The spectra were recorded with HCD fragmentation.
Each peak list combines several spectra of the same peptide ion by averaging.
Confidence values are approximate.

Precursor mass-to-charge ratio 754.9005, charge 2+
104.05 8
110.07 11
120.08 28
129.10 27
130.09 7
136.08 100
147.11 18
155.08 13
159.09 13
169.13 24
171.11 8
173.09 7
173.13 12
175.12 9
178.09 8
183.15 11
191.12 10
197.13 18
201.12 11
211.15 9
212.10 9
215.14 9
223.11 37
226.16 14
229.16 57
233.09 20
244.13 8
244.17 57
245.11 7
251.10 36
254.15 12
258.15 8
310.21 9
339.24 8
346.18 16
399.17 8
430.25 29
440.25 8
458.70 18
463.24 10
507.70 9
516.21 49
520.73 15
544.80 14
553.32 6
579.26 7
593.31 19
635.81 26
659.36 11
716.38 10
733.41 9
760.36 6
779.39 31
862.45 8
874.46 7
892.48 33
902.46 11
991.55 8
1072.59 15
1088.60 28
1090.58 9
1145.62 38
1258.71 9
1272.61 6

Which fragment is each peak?
129.10 → y1-H2O
130.09 → y1-NH3
136.08 → imm(Y)
147.11 → y1
155.08 → GP internal
159.09 → imm(W)
169.13 → PV-CO internal
171.11 → LG internal
173.13 → SL-CO internal
197.13 → PV internal
201.12 → SL internal
223.11 → a2
226.16 → y2-H2O
233.09 → b2-H2O
244.17 → y2
251.10 → b2
254.15 → GPV internal
258.15 → SLG internal
310.21 → PVL internal
346.18 → b3-H2O
430.25 → y3
463.24 → LWY internal
544.80 → y8²⁺
593.31 → y4
659.36 → PVLWY internal
779.39 → y5
892.48 → y6
991.55 → y7
1088.60 → y8
1145.62 → y9
1258.71 → y10

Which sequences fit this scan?
YSLGPVLWYWPK 99%

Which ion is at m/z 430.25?
At m/z 430.25 the ion is y3, which denotes the last 3 residues (WPK), charge 1+.

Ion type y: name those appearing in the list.
y1, y2, y3, y4, y5, y6, y7, y8, y9 and y10.